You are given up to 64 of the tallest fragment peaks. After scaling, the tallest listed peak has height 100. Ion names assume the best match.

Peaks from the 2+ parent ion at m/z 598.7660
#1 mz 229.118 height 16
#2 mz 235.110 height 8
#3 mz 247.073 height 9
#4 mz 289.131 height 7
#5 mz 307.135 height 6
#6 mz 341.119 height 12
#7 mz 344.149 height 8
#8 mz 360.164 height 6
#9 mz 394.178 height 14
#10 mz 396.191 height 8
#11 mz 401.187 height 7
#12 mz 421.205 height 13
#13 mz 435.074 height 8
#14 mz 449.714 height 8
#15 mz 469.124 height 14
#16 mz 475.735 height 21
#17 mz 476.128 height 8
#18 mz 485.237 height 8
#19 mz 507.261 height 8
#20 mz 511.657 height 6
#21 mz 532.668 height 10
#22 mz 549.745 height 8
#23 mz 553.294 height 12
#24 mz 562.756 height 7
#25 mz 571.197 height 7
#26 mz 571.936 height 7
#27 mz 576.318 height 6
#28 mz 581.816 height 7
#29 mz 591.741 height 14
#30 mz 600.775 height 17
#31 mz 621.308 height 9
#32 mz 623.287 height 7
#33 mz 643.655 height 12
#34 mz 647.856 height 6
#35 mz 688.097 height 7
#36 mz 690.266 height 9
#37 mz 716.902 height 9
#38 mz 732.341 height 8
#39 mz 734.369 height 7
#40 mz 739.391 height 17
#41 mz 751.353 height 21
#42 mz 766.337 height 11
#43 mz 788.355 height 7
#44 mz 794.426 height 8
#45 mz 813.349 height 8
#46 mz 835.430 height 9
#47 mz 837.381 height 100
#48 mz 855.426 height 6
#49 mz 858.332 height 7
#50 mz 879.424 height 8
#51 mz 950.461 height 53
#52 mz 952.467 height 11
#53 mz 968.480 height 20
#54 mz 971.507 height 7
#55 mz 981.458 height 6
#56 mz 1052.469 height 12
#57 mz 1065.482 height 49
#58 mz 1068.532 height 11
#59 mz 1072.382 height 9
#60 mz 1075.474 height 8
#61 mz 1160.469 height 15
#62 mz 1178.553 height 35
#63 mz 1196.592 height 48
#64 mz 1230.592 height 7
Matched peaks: y3 at 394.18, y4 at 507.26, y5 at 621.31, y7 at 837.38, y8 at 950.46, y8 2+ at 475.74, y9 at 1065.48, b2 at 247.07, b3 at 360.16, b6 at 690.27, y2-H2O at 289.13, y6-H2O at 732.34
Best match: MDISENISC(cam)K
Confidence: very high, 99%
Molecular formula: C47H81N13O19S2; Theoretical neutral mass: 1195.5213 Da; Share of listed intensity explained: 34%; Backbone bonds with an ion: 6 of 9; Protein's organism: Flavobacterium johnsoniae; Neutral mass: 1195.517 Da

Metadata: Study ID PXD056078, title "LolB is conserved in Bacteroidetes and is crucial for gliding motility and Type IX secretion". The sample analysed here came from Flavobacterium johnsoniae. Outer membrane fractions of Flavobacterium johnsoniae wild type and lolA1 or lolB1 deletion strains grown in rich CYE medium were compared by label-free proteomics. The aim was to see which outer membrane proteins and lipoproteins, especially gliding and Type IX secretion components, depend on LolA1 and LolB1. The protease here was trypsin. Instrument of acquisition: timsTOF Pro.